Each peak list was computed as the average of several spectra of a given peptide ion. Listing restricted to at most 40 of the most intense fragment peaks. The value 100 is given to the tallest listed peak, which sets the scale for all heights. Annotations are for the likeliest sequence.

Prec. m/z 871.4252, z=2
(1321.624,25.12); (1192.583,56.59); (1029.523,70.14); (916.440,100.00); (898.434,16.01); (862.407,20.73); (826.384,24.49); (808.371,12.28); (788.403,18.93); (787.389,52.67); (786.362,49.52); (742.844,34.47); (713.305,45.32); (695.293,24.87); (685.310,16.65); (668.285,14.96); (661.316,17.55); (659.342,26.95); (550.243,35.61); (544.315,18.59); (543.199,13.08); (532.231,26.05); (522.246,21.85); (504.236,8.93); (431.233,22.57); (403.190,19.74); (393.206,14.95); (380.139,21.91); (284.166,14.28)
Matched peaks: 284.17 y2 | 431.23 y3 | 544.32 y4 | 659.34 y5 | 916.44 y7 | 1029.52 y8 | 1192.58 y9 | 1321.62 y10 | 661.32 y10^2 | 742.84 y11^2 | 786.36 y12^2 | 550.24 b5 | 713.31 b6 | 826.38 b7 | 898.43 y7-18 | 403.19 b4-18 | 532.23 b5-18 | 695.29 b6-18 | 808.37 b7-18 | 522.25 a5 | 685.31 a6 | 862.41 precursor-18^2 | 380.14 int. SYE | 504.24 int. QDLF | 543.20 int. SYEY
First choice: GLSYEYIEQDLFHK
ID confidence: very high
Other possibilities: none found
Share of listed intensity explained: 88%

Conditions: Sample species: Zea mays. Fragmentation was done with CID.